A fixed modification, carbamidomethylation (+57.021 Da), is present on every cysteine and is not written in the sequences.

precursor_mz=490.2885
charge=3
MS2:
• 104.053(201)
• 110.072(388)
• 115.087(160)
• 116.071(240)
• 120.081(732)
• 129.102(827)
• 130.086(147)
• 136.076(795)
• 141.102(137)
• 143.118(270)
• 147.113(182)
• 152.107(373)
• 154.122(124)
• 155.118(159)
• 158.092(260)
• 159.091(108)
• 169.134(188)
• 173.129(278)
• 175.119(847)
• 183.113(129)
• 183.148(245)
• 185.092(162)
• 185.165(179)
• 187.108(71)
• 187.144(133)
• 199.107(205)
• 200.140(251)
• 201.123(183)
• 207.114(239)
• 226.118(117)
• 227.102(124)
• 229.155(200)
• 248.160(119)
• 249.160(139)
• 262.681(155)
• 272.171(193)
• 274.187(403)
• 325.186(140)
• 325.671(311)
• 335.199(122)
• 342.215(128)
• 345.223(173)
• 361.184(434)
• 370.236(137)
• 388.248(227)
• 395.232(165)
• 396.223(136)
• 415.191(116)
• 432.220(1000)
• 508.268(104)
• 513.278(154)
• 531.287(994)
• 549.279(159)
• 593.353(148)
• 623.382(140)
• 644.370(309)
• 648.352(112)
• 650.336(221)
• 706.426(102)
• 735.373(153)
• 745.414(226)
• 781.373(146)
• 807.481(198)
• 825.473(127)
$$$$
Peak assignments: 158.09: y(1)-NH3, 175.12: y(1), 325.19: b(3)-NH3, 342.22: b(3), 361.18: y(3), 396.22: internal NPIA, 415.19: y(4)-NH3, 432.22: y(4), 513.28: y(5)-H2O, 531.29: y(5), 623.38: b(6), 644.37: y(6), 706.43: b(7)-H2O, 745.41: y(7), 807.48: b(8)-H2O, 825.47: b(8)
Candidate sequences:
1. KVNPIATTLVAGER: 99%
PTMs: none | Monoisotopic mass: 1467.8409 Da | Share of listed intensity explained: 33% | Backbone bonds with an ion: 8 of 13 | Order not fixed by the main ion series: K1-N3, P4-A6, G12-E13

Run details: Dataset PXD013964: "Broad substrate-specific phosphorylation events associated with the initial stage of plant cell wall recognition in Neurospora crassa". Source species: Neurospora crassa. The sample: strain: FGSC 2489; genotype: wild type; medium: Vogel's salts, pre-grown on 2% sucrose; treatment: glucomannodextrins; dose: 2 mM; time: 2 minute. Enzymatic digestion was performed using trypsin. Instrument of acquisition: Q Exactive.